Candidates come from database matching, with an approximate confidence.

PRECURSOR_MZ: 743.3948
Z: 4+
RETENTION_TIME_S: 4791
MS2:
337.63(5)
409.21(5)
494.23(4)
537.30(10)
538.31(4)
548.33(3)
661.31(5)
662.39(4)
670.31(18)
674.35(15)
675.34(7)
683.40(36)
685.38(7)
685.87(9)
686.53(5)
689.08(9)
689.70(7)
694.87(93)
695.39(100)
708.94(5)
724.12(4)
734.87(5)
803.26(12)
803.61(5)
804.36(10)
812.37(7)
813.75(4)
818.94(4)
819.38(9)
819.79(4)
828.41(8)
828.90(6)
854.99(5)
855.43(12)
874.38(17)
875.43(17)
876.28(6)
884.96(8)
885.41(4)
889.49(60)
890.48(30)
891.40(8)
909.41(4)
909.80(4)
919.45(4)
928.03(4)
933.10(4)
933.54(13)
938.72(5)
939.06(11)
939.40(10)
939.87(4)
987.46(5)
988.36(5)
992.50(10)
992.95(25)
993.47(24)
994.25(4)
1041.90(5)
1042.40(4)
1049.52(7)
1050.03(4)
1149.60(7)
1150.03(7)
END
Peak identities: 409.21 y3 +YAR | 537.30 y4 +Q | 674.35 y5 +H | 337.63 y5++ | 803.26 y6 +E | 874.38 y7 +A | 987.46 y8 +L | 993.47 y17++ | 694.87 y18+++ +P | 661.31 b3 +(tmtpro)-VEQ | 889.49 b5 +LD | 685.87 b9++ | 928.03 b14++ | 992.50 b15++ +E | 538.31 y4 iso1 | 675.34 y5 iso1 | 890.48 b5 iso1
Top candidate: (tmtpro)-VEQLDPNRLPTSLSELAEHQYAR - firm
Elemental formula: C123[13C]7H209N35[15N]2O42
Source protein: TIR domain-containing protein (KY5_1256, A0A291Q477)
Residues: 112-134

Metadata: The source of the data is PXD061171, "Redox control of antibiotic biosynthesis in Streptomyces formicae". The sample analysed here came from Streptomyces formicae. Conditions of this sample: material: whole-cell biomass; medium: SFM agar; time: 5 days growth. Digestion: trypsin. MS/MS on Orbitrap Eclipse, fragmentation by CID. Low-resolution MS/MS; allow 0.5 m/z on fragment masses.